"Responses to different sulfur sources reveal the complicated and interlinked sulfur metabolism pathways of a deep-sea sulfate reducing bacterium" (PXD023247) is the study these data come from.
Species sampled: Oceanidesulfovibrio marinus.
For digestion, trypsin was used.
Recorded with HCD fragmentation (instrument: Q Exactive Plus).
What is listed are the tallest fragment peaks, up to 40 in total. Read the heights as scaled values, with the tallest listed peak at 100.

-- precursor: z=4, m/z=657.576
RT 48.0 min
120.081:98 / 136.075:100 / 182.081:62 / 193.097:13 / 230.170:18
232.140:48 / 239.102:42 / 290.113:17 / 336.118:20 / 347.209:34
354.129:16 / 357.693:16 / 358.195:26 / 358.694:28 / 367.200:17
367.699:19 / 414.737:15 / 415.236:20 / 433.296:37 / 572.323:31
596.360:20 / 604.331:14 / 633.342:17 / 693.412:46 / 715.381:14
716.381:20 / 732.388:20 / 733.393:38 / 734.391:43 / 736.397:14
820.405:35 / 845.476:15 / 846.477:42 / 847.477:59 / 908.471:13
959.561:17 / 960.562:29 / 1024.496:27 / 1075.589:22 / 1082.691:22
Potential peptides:
1) [TMT6plex]-TMAATDFGFPTDGYETPYGK[TMT6plex] (90%)
Mods: a TMT 6/10/11-plex tag on the N-terminus and a TMT 6/10/11-plex tag on K20
Calculated mass: 2626.2667 Da
Cleavages seen: 6 of 19
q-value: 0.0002
Observed mass: 2626.275 Da
Stretches of unproven order: T1-A4, T5-D6, F7-G8, F9-T16, G19-K20
Fragment assignments:
120.081:98 [immonium F] / 136.075:100 [immonium Y] / 182.081:62 [n/a] / 193.097:13 [n/a] / 230.170:18 [tag ion]
232.140:48 [n/a] / 239.102:42 [n/a] / 290.113:17 [n/a] / 336.118:20 [internal DGY] / 347.209:34 [y4++]
354.129:16 [n/a] / 357.693:16 [n/a] / 358.195:26 [n/a] / 358.694:28 [n/a] / 367.200:17 [n/a]
367.699:19 [n/a] / 414.737:15 [n/a] / 415.236:20 [n/a] / 433.296:37 [y2] / 572.323:31 [n/a]
596.360:20 [y3] / 604.331:14 [b4] / 633.342:17 [n/a] / 693.412:46 [y4] / 715.381:14 [n/a]
716.381:20 [n/a] / 732.388:20 [n/a] / 733.393:38 [n/a] / 734.391:43 [n/a] / 736.397:14 [n/a]
820.405:35 [b6] / 845.476:15 [n/a] / 846.477:42 [n/a] / 847.477:59 [n/a] / 908.471:13 [n/a]
959.561:17 [n/a] / 960.562:29 [n/a] / 1024.496:27 [b8] / 1075.589:22 [n/a] / 1082.691:22 [n/a]